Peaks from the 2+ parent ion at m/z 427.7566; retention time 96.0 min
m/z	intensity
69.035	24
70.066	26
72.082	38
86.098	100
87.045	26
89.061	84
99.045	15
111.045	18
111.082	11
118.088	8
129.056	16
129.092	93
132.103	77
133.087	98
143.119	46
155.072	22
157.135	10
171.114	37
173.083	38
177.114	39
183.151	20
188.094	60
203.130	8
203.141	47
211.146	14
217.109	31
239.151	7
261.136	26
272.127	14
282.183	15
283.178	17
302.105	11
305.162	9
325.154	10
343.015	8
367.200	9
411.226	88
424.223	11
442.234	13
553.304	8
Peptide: AVVGDPIAL (prob. 0.99)
Calculated mass: 853.4909 Da | Bond coverage: 4 of 8 | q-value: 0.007 | Source protein: Probable helicase with zinc finger domain (HELZ, P42694) | Protein positions: 1046-1054 | Protein's organism: Homo sapiens
Peaks accounted for:
immonium P	70.066
immonium V	72.082
immonium L/I	86.098
y1	132.103
a2	143.119
b2	171.114
y2	203.141
int VGD	272.127
int PIA	282.183
b5-H2O	424.223
b5	442.234

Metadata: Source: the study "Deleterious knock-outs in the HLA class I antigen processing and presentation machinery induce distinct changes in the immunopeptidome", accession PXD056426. The sample was prepared from Homo sapiens. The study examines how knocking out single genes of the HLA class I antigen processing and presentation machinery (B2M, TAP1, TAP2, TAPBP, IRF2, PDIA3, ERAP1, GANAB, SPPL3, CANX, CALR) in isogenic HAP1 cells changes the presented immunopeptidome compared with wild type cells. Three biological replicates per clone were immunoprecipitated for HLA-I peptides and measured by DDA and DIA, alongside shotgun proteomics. Sample details: strain: HAP1; material: cultured cells; extract: HLA class I immunopeptides (W6/32 immunoprecipitation). The workflow contained no protease digestion step. How were the spectra acquired? On Q Exactive HF, using HCD.